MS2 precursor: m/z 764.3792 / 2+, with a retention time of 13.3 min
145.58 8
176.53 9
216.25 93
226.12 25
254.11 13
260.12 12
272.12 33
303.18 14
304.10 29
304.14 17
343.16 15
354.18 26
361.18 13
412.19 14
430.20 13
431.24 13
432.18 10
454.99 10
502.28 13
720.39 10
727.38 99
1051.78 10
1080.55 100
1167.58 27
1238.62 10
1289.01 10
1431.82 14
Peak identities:
m/z 303.18: y2+
m/z 431.24: y3+
m/z 502.28: y4+
m/z 727.38: y6+
m/z 1080.55: y9+
m/z 1167.58: y10+
m/z 1238.62: y11+
m/z 361.18: b4+
m/z 272.12: b3-H2O+
m/z 343.16: b4-H2O+
m/z 430.20: b5-H2O+
m/z 226.12: int. PQ
m/z 260.12: int. TAS
m/z 354.18: int. PQQ
Peptide candidates:
- STTASPQQPQAQQR, very strong
Modifications: none | Elemental formula: C61H102N22O24 | Calculated mass: 1526.7437 Da | Precursor mass error: +0.1 ppm | Cleavages seen: 7 of 13 | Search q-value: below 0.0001 | Protein match: Sorbin and SH3 domain containing 1 (SORBS1, A0AAA9TEP2) | Species: Bos taurus | Precursor neutral mass: 1526.744 Da

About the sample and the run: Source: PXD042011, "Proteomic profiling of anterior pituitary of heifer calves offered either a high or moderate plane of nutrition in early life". Sample source (organism): Bos taurus. Sample conditions: material: anterior pituitary; time: 21 weeks of age. Protein digestion was performed with trypsin. Precursors were fragmented using HCD; instrument: Q Exactive HF.